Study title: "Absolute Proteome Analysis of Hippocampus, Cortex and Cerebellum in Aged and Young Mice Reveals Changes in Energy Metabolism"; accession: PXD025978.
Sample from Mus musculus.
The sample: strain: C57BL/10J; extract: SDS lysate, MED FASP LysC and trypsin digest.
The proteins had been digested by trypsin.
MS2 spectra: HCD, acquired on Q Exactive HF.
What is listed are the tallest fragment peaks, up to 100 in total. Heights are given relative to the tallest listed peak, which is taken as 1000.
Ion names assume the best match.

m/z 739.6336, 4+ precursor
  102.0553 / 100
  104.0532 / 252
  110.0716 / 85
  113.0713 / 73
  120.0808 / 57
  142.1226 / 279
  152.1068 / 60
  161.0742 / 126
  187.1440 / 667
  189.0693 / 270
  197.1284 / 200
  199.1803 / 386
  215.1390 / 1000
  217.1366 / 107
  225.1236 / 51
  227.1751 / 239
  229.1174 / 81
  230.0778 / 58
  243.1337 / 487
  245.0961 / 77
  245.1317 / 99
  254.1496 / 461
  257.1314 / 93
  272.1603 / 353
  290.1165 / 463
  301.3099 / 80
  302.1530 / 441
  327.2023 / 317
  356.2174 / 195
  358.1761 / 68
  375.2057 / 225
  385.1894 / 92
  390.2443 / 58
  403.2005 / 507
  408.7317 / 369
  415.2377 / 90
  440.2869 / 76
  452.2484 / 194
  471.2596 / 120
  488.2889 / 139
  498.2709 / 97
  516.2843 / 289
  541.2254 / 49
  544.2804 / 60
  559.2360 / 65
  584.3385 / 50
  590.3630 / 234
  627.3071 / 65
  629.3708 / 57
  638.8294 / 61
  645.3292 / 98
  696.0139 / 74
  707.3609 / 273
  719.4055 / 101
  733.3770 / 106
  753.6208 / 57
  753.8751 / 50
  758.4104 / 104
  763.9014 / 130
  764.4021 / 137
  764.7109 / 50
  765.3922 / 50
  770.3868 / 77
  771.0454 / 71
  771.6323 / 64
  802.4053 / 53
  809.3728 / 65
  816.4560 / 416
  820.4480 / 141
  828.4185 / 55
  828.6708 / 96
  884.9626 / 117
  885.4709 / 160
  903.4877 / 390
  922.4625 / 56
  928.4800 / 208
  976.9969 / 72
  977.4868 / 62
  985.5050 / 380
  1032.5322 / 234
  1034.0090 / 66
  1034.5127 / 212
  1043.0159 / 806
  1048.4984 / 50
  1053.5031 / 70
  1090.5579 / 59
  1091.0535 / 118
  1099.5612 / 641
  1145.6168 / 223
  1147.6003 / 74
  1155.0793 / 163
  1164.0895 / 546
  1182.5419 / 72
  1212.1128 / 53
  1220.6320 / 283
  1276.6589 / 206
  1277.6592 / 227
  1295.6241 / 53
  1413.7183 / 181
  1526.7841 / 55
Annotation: b2 = 215.14 | y18^2 = 1043.02 | a2 = 187.14 | y19^2 = 1099.56 | y20^2 = 1164.09 | b4 = 403.20 | LE internal = 243.13 | TGM internal = 290.12 | b3-H2O = 254.15 | GML internal = 302.15 | y7 = 816.46 | y8 = 903.49 | LL-CO internal = 199.18 | y17^2 = 985.51 | y7^2 = 408.73 | b3 = 272.16 | b5 = 516.28 | y21^2 = 1220.63 | y12^2 = 707.36 | GM internal = 189.07 | imm M = 104.05 | LL internal = 227.18 | y5 = 590.36 | y9 = 1032.53 | y11 isotope = 1277.66 | a4 = 375.21 | y10 = 1145.62 | y18-NH3^2 = 1034.51 | y16^2 = 928.48 | y11 = 1276.66 | b2-H2O = 197.13 | LLE internal = 356.22 | y8^2 = 452.25 | y12 = 1413.72 | y20-H2O^2 = 1155.08 | y8-H2O = 885.47 | y14^2 = 820.45 | a5 = 488.29 | y13^2 isotope = 764.40 | y13^2 = 763.90 | GM-CO internal = 161.07 | y19-NH3^2 = 1091.05 | y15^2 = 884.96 | ML-CO internal = 217.14 | y19^3 = 733.38 | b7 = 758.41 | y6 = 719.41 | imm E = 102.06 | ML internal = 245.13 | b5-H2O = 498.27 | b4-H2O = 385.19 | GMLL internal = 415.24 | imm H = 110.07 | ID internal = 229.12 | y17-NH3^2 = 977.00 | y18-H2O^2 = 1034.01 | y11^2 = 638.83 | y19-H2O^2 = 1090.56 | y3 = 390.24 | DN internal = 230.08 | b6 = 629.37 | y13 = 1526.78 | y21-NH3^2 = 1212.11 | LE-H2O internal = 225.12
Sequence: ITGMLLEIDNSELLHMLESPESLRSK (99%)
Modified residues: none | Elemental formula: C127H215N33O43S2 | Monoisotopic mass: 2954.5093 Da | Error: -1.4 ppm | Explained intensity: 84% | Bonds covered: 21 of 25 | Order not fixed by the main ion series: I1-T2, S22-L23, R24-K26